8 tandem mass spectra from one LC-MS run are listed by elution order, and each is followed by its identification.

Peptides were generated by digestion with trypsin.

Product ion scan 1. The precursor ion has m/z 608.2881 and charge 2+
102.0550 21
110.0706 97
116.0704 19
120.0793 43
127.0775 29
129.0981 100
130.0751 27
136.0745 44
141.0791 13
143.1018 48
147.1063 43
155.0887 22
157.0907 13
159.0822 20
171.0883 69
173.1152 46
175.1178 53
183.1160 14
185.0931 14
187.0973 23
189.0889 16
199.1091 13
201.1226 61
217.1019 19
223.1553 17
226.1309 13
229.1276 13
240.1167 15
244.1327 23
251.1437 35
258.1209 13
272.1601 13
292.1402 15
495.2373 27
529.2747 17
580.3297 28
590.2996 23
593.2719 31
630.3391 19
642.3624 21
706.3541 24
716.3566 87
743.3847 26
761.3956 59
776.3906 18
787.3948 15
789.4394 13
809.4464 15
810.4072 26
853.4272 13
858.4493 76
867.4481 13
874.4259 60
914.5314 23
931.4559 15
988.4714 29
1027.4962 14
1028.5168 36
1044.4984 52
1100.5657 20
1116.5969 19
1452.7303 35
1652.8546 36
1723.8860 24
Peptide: TSSSFIAAM(ox)ER
ID confidence: probable
Elemental formula: C50H82N14O19S | Precursor mass error: +1.2 ppm
Interpreted peaks: 102.06 = imm E | 120.08 = imm F | 175.12 = y_1+ | 189.09 = b_2+ | 529.27 = y_5-CH4SO+ | 593.27 = y_5+ | 642.36 = y_6-CH4SO+ | 706.35 = y_6+ | 853.43 = y_7+ | 1027.50 = y_9+

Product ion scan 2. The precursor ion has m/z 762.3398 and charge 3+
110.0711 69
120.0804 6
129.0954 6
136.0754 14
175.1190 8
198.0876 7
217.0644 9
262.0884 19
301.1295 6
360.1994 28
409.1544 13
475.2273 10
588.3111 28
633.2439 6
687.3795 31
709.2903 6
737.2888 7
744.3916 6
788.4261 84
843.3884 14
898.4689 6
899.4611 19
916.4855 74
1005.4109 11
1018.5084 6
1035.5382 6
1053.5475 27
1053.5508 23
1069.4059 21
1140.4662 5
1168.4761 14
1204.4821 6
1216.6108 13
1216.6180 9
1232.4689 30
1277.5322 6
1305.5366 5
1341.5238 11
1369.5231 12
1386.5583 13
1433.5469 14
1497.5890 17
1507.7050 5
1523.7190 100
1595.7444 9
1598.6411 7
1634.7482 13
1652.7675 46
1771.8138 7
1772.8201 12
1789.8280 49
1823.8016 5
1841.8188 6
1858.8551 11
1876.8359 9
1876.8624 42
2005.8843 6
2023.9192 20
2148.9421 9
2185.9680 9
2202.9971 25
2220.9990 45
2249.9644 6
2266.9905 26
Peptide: M(ox)NFSHGSYEYHQTVLDNAR
ID confidence: secure
Elemental formula: C98H141N29O33S | Precursor mass error: +0.4 ppm
Interpreted peaks: 110.07 = imm H | 120.08 = imm F | 136.08 = imm Y | 175.12 = y_1+ | 198.09 = b_2-CH4SO+ | 262.09 = b_2+ | 301.13 = YH internal | 360.20 = y_3+ | 409.15 = b_3+ | 475.23 = y_4+ | 588.31 = y_5+ | 633.24 = b_5+ | 687.38 = y_6+ | 788.43 = y_7+ | 898.47 = y_8-H2O+ | 899.46 = y_8-NH3+ | 916.49 = y_8+ | 1005.41 = b_9-CH4SO+ | 1035.54 = y_9-H2O+ | 1053.55 = y_9+ | 1069.41 = b_9+ | 1168.48 = b_10-CH4SO+ | 1204.48 = a_10+ | 1216.61 = y_10+ | 1232.47 = b_10+ | 1305.54 = b_11-CH4SO+ | 1369.52 = b_11+ | 1497.59 = b_12+ | 1595.74 = y_13+ | 1598.64 = b_13+ | 1634.75 = y_14-H2O+ | 1652.77 = y_14+ | 1771.81 = y_15-H2O+ | 1772.82 = y_15-H2O+ M+1 | 1789.83 = y_15+ | 1858.86 = y_16-H2O+ | 1876.86 = y_16+ | 2023.92 = y_17+

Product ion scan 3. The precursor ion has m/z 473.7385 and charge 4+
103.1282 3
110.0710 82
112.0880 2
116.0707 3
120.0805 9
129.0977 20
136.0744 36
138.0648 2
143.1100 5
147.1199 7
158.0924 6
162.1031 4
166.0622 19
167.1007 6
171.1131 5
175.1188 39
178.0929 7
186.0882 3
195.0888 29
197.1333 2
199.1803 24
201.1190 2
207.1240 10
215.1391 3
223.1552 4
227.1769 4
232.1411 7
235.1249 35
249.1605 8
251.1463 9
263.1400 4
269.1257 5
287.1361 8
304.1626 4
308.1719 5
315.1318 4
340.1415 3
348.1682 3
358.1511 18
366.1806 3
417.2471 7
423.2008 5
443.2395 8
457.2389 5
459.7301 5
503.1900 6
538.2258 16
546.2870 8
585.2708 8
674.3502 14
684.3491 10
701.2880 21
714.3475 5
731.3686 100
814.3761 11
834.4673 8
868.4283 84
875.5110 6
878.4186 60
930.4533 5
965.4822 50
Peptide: ILYGHLDDPHGQEIER
ID confidence: secure
Elemental formula: C83H126N24O27 | Precursor mass error: +1.3 ppm
Interpreted peaks: 110.07 = imm H | 112.09 = imm R-NH3 | 136.07 = imm Y | 158.09 = y_1-NH3+ | 175.12 = y_1+ | 186.09 = GQ internal | 195.09 = GH internal | 199.18 = a_2+ | 227.18 = b_2+ | 287.14 = y_2-NH3+ | 304.16 = y_2+ | 308.17 = GHL internal | 315.13 = GQE internal | 358.15 = YGH internal | 366.18 = HLD internal | 417.25 = y_3+ | 423.20 = GHLD internal | 546.29 = y_4+ | 674.35 = y_5+ | 714.35 = y_6-NH3+ | 731.37 = y_6+ | 868.43 = y_7+ | 965.48 = y_8+

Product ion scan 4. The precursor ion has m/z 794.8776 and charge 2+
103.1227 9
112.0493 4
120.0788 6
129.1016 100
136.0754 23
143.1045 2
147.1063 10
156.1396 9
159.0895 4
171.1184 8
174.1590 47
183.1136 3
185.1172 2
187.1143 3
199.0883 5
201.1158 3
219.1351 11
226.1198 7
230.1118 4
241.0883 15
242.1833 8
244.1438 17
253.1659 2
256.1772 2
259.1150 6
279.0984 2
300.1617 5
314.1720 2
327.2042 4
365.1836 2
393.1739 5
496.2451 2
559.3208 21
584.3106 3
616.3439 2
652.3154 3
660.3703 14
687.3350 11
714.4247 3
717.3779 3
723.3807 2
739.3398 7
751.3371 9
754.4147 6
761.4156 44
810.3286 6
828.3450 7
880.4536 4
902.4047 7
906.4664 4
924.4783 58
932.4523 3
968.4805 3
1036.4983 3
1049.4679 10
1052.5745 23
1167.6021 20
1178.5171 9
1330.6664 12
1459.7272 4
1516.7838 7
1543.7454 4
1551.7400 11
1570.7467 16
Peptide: (ac)-SEYDKYTTPLSSR
ID confidence: secure
Elemental formula: C69H105N17O26 | Precursor mass error: -0.6 ppm
Interpreted peaks: 136.08 = imm Y | 244.14 = y_2-H2O+ | 559.32 = y_5+ | 584.31 = y_10++ | 660.37 = y_6+ | 761.42 = y_7+ | 810.33 = b_6-H2O+ | 828.35 = b_6+ | 906.47 = y_8-H2O+ | 924.48 = y_8+ | 1052.57 = y_9+ | 1167.60 = y_10+ | 1330.67 = y_11+

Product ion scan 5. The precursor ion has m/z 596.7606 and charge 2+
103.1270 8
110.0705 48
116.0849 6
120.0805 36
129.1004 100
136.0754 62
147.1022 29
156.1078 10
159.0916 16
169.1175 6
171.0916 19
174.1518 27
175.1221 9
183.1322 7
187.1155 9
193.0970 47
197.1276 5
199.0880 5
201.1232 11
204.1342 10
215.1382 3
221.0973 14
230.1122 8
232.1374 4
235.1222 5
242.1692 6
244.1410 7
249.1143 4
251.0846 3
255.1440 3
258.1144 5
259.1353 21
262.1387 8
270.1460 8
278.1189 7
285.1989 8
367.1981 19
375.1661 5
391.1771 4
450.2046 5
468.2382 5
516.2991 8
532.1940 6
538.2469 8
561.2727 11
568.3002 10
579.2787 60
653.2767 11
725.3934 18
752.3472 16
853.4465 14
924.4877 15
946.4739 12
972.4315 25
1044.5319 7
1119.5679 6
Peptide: GYGYVDFEDK
ID confidence: secure
Elemental formula: C55H73N11O19 | Precursor mass error: -1.5 ppm
Interpreted peaks: 120.08 = imm F | 129.10 = y_1-H2O+ | 136.08 = imm Y | 193.10 = a_2+ | 262.14 = y_2+ | 278.12 = b_3+ | 391.18 = y_3+ | 538.25 = y_4+ | 653.28 = y_5+ | 752.35 = y_6+ | 972.43 = y_8+

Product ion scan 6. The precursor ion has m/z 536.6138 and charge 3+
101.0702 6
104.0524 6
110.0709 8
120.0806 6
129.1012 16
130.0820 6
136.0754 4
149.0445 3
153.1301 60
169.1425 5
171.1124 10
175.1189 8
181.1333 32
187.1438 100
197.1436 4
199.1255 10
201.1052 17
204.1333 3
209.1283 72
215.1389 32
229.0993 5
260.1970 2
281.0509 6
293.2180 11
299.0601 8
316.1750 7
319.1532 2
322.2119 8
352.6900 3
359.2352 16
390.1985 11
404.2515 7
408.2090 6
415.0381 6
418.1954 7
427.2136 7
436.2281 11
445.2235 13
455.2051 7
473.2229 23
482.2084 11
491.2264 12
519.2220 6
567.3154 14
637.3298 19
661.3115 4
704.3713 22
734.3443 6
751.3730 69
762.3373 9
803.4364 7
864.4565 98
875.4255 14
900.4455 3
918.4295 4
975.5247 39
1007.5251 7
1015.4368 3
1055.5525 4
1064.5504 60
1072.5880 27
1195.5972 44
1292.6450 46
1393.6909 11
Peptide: TITPMGGFVHYGSIK
ID confidence: secure
Elemental formula: C74H114N18O20S | Precursor mass error: +1.1 ppm
Interpreted peaks: 104.05 = imm M | 110.07 = imm H | 120.08 = imm F | 129.10 = y_1-H2O+ | 136.08 = imm Y | 187.14 = a_2+ | 215.14 = b_2+ | 260.20 = y_2+ | 352.69 = y_6++ | 404.25 = y_4+ | 567.32 = y_5+ | 704.37 = y_6+ | 803.44 = y_7+ | 1007.53 = y_9+ | 1064.55 = y_10+ | 1195.60 = y_11+ | 1292.65 = y_12+ | 1393.69 = y_13+

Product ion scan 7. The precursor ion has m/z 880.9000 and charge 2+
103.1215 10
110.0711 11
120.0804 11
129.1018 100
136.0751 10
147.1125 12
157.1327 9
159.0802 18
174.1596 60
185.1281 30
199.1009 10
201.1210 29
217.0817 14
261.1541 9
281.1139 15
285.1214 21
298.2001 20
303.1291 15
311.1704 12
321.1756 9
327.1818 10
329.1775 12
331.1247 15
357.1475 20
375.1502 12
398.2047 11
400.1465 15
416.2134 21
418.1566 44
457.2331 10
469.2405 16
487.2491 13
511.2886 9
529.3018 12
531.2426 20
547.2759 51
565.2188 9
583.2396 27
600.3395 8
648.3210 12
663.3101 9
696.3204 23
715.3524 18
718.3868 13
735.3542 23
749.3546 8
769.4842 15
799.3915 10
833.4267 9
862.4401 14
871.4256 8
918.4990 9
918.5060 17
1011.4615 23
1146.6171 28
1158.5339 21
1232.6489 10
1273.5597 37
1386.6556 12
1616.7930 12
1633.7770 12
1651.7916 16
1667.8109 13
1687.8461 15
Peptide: SASEIDFEFSTPESSK
ID confidence: secure
Elemental formula: C76H113N17O31 | Precursor mass error: +3.8 ppm
Interpreted peaks: 120.08 = imm F | 129.10 = y_1-H2O+ | 147.11 = y_1+ | 321.18 = y_3+ | 357.15 = b_4-H2O+ | 375.15 = b_4+ | 547.28 = y_5+ | 648.32 = y_6+ | 735.35 = y_7+ | 749.35 = y_13-H2O++ | 1011.46 = y_9+ | 1158.53 = y_10+ | 1273.56 = y_11+ | 1386.66 = y_12+

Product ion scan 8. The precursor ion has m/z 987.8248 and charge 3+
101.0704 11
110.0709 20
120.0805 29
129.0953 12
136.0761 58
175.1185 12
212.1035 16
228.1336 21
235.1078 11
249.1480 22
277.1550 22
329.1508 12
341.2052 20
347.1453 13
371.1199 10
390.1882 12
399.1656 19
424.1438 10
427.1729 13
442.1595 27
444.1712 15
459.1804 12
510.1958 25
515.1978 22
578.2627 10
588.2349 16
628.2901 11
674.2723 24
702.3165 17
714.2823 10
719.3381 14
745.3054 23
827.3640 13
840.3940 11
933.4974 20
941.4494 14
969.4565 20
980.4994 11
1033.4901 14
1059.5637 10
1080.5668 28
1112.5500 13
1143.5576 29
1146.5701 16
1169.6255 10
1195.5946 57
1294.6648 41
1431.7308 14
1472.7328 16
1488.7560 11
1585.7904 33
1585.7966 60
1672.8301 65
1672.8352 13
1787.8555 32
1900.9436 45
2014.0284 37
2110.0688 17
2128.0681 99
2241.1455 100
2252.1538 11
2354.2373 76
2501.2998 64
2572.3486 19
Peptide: TDGNSFLVNLIDSPGHVDFSSEVTAALR
ID confidence: probable
Elemental formula: C129H201N35O45 | Precursor mass error: +0.3 ppm
Interpreted peaks: 110.07 = imm H | 120.08 = imm F | 175.12 = y_1+ | 371.12 = b_4-NH3+ | 933.50 = y_9+ | 941.45 = b_18++ | 1080.57 = y_10+ | 1195.59 = y_11+ | 1294.66 = y_12+ | 1431.73 = y_13+ | 1488.76 = y_14+ | 1585.80 = y_15+ | 1672.83 = y_16+ | 1787.86 = y_17+ | 1900.94 = y_18+ | 2014.03 = y_19+ | 2110.07 = y_20-H2O+ | 2128.07 = y_20+